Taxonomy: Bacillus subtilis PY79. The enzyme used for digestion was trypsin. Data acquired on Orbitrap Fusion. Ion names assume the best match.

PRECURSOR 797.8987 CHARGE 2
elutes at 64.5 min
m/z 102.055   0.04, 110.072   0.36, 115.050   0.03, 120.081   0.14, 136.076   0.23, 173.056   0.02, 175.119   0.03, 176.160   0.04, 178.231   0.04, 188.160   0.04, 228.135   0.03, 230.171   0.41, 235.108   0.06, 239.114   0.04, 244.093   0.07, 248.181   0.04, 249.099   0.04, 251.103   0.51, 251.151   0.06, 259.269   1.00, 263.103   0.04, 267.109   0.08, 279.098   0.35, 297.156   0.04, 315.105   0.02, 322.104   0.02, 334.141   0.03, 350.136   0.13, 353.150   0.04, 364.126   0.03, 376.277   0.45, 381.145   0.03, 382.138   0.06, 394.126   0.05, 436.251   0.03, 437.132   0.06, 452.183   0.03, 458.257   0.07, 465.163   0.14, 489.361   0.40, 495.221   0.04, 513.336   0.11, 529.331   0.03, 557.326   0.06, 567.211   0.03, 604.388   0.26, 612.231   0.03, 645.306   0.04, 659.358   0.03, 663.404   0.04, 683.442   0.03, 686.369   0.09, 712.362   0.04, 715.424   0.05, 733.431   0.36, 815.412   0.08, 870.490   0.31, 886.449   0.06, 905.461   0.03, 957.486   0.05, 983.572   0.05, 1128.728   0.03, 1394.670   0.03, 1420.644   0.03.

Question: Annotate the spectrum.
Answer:
* 102.06 = Imm-E
* 110.07 = Imm-H
* 120.08 = Imm-F
* 136.08 = Imm-Y
* 230.17 = intact tag
* 235.11 = internal YA
* 239.11 = internal HE-CO
* 249.10 = internal HE-H2O
* 251.10 = a2
* 251.15 = internal LH
* 263.10 = internal DF
* 267.11 = internal HE
* 279.10 = b2
* 334.14 = internal ADF
* 350.14 = b3
* 364.13 = internal HED-H2O
* 376.28 = y1
* 382.14 = internal HED
* 465.16 = b4
* 489.36 = y2
* 495.22 = internal LHED
* 604.39 = y3
* 612.23 = b5
* 715.42 = y4-H2O
* 733.43 = y4
* 870.49 = y5
* 983.57 = y6

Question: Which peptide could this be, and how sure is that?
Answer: {"DYADFLHEDLK[TMT6plex]": "99%"}

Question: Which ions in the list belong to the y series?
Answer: y1, y2, y3, y4, y5 and y6.

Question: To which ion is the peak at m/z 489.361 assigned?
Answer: m/z 489.361 represents y2, namely the last 2 residues (LK), charge 1+.

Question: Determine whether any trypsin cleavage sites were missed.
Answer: Zero.

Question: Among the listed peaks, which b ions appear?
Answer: b2, b3, b4 and b5.